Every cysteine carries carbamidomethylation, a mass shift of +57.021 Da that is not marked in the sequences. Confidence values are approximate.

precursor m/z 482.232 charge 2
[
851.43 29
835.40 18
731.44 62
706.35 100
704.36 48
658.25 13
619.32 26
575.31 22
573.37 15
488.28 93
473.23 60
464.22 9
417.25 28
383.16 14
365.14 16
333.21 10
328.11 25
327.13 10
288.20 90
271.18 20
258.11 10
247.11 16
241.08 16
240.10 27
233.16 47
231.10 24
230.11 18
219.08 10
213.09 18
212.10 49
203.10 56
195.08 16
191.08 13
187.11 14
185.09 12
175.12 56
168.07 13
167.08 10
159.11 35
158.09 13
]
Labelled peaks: 175.12 y1, 288.20 y2, 417.25 y3, 488.28 y4, 619.32 y5, 706.35 y6, 835.40 y7, 258.11 b2, 158.09 y1-NH3, 271.18 y2-NH3, 240.10 b2-H2O, 241.08 b2-NH3, 327.13 b3-H2O, 328.11 b3-NH3, 658.25 b6-H2O, 230.11 a2, 473.23 precursor-H2O^2, 191.08 int(SM-CO), 219.08 int(SM)
Candidates:
1. QESMAELR 0.99
Mods: none; Elemental formula: C38H66N12O15S; Calculated mass: 962.4491 Da; Intensity explained: 55%; Bond coverage: 7 of 7; Species: Ruegeria pomeroyi; Measured neutral mass: 962.449 Da; Residues the ladder does not order: none

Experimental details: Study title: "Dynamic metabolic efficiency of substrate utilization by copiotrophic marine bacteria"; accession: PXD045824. Species listed for the study: Alteromonas macleodii and Ruegeria pomeroyi DSS-3. Experimental condition: strain: DSS-3; material: cells; medium: acetate. Digestion was done with trypsin. Instrument: Orbitrap Fusion.